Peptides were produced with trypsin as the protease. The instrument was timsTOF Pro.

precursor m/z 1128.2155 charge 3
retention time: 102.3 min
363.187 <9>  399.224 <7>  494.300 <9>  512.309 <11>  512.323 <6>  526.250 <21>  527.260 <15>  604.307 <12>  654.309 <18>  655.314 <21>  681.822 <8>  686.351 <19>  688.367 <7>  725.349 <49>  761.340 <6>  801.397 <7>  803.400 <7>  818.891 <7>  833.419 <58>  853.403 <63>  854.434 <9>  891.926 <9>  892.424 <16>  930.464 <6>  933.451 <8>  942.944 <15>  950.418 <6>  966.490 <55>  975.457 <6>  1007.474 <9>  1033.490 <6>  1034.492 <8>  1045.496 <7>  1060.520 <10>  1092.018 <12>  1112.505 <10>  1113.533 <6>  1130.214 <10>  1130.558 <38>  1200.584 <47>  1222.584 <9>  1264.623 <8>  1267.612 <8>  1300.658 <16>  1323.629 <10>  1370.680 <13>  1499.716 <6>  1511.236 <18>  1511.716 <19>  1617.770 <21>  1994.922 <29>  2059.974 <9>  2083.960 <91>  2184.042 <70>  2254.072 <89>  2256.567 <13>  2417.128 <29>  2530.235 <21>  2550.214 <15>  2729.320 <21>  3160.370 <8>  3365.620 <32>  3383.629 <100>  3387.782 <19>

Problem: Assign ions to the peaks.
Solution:
363.187,y3+ +ESK
526.250,y4+ +Y
654.309,y5+ +Q
725.349,y6+ +A
853.403,y7+ +Q
966.490,y8+ +I
1200.584,y10+ +AY
1370.680,y12+ +AV
1499.716,y13+ +E
2059.974,y19+
2550.214,y23+
399.224,b4+
512.309,b5+ +I
686.351,b6+ +C[+71.0371]
833.419,b7+ +F
930.464,b8+ +P
1222.584,b10+ +EY
1323.629,b11+ +T
2083.960,b19+
2254.072,b21+ +VA
2417.128,b22+ +Y
2530.235,b23+ +I
2729.320,b25+ +QA
1112.505,y9-NH3+
494.300,b5-H2O+
1617.770,b15-H2O+
1994.922,b18-H2O+

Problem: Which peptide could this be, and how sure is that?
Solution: {"SPLTIC[+71.0371]FPEYTGPSAFTEAVAYIQAQYESK": "99%"}

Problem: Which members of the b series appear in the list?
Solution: b4, b5, b6, b7, b8, b10, b11, b19, b21, b22, b23 and b25.

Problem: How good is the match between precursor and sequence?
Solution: Calculated m/z 1128.2111 implies an error of +3.9 ppm.